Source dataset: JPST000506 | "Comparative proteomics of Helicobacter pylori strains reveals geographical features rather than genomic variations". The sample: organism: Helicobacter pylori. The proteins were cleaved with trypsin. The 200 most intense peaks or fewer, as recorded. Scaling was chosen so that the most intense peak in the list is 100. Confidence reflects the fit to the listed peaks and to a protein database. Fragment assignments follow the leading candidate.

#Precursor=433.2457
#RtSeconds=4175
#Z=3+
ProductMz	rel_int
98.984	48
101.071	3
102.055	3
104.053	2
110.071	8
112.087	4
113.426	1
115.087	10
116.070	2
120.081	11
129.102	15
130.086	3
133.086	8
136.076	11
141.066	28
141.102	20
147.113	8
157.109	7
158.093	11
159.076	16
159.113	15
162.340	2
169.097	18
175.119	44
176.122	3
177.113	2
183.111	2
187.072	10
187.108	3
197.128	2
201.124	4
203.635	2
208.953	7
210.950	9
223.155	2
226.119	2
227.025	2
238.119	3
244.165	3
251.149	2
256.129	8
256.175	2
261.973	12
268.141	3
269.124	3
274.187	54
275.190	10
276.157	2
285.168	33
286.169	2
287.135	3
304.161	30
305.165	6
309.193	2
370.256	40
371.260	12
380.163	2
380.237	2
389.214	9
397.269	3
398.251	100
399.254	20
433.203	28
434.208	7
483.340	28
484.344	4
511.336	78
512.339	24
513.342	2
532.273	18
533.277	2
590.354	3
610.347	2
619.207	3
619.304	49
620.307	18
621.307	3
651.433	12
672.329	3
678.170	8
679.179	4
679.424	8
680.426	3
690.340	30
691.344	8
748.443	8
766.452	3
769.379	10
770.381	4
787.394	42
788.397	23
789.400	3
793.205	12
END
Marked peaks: 101.071 = Q immonium, 102.055 = E immonium, 112.087 = R-NH3 immonium, 141.066 = internal AS-H2O, 141.102 = internal PA-CO, 157.109 = y1-H2O, 158.093 = y1-NH3, 159.076 = internal AS, 159.113 = internal SV-CO, 169.097 = internal PA, 175.119 = y1, 176.122 = y1 isotope, 187.108 = internal SV, 238.119 = internal PAS-H2O, 256.129 = internal PAS, 268.141 = b2-NH3, 285.168 = b2, 286.169 = b2 isotope, 287.135 = y2-NH3, 304.161 = y2, 305.165 = y2 isotope, 370.256 = a3, 371.260 = a3 isotope, 380.237 = b3-H2O, 398.251 = b3, 399.254 = b3 isotope, 483.340 = a4, 484.344 = a4 isotope, 511.336 = b4, 512.339 = b4 isotope, 513.342 = b4 2nd isotope, 532.273 = y4, 533.277 = y4 isotope, 619.304 = y5, 620.307 = y5 isotope, 621.307 = y5 2nd isotope, 651.433 = a6, 672.329 = y6-H2O, 679.424 = b6, 680.426 = b6 isotope, 690.340 = y6, 691.344 = y6 isotope, 748.443 = b7-H2O, 766.452 = b7, 769.379 = y7-H2O, 770.381 = y7-H2O isotope, 787.394 = y7, 788.397 = y7 isotope, 789.400 = y7 2nd isotope
Matches:
1. RQILPASVEER (very high)
Modified residues: none | Elemental formula: C55H96N18O18 | Monoisotopic mass: 1296.7150 Da | Precursor mass error: +0.2 ppm | Intensity explained: 70% | Cleavages seen: 8 of 10 | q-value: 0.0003 | Taxon: Helicobacter pylori | Stretches of unproven order: R1-Q2, V8-E9